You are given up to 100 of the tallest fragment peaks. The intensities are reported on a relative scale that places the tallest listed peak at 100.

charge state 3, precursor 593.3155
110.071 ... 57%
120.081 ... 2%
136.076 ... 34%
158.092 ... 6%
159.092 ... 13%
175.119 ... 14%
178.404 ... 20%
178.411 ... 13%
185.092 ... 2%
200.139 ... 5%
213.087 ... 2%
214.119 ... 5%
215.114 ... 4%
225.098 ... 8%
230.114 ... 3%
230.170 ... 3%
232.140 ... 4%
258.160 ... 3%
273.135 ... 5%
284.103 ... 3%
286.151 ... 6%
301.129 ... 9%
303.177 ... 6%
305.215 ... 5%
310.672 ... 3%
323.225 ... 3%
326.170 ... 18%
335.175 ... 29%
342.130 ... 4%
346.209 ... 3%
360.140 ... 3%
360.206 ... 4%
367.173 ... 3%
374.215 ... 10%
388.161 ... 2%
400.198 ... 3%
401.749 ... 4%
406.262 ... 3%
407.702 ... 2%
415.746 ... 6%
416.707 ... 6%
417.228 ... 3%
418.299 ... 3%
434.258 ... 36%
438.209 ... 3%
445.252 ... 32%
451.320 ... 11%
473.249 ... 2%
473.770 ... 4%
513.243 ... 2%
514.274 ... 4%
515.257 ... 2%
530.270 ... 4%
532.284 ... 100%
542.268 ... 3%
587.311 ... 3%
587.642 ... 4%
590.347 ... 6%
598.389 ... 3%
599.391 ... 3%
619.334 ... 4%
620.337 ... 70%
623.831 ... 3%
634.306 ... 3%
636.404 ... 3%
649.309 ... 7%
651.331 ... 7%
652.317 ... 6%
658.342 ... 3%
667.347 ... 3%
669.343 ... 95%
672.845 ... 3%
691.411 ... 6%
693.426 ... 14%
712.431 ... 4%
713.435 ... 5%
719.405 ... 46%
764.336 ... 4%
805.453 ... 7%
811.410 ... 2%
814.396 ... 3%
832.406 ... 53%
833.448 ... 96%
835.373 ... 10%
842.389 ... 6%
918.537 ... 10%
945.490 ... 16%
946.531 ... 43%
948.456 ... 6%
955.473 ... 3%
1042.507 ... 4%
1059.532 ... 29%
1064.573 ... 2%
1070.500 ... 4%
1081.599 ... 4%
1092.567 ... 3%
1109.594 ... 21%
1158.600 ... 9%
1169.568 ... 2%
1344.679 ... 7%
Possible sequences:
1. (+304.21)-EWVNLYHSAAAGR [almost certain, 99%]
PTMs: a TMTpro tag on the N-terminus | Elemental formula: C74[13C]7H121N21[15N]2O22 | Monoisotopic mass: 1776.9232 Da | Precursor error: +0.8 ppm | Cleavages seen: 12 of 12 | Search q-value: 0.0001 | Protein match: CCR4-NOT transcription complex subunit 1 (CNOT1, A5YKK6) | Order not fixed by the main ion series: none
Explained peaks:
175.119: y1
232.140: y2
303.177: y3
374.215: y4
445.252: y5
532.284: y6
669.343: y7
335.175: y7^2+
832.406: y8
416.707: y8^2+
945.490: y9
473.249: y9^2+
1059.532: y10
530.270: y10^2+
1158.600: y11
1344.679: y12
672.845: y12^2+
434.258: b1
620.337: b2
719.405: b3
833.448: b4
946.531: b5
1109.594: b6
623.831: b7^2+
667.347: b8^2+
158.092: y1-17
215.114: y2-17
286.151: y3-17
514.274: y6-18
515.257: y6-17
651.331: y7-18
652.317: y7-17
326.170: y7-18^2+
814.396: y8-18
407.702: y8-18^2+
1042.507: y10-17
1092.567: b6-17
658.342: b8-18^2+
406.262: a1
691.411: a3
805.453: a4
918.537: a5
1081.599: a6
587.311: parent-18^3+
587.642: parent-17^3+
214.119: internal VN
225.098: internal HS
230.114: internal SAA
273.135: internal YH-28
301.129: internal YH
367.173: internal HSAA
388.161: internal YHS
400.198: internal WVN
110.071: H immonium
136.076: Y immonium
159.092: W immonium
305.215: whole tag

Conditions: Species: Homo sapiens. Proteins were cut into peptides with trypsin. These are HCD spectra acquired on Orbitrap Fusion Lumos.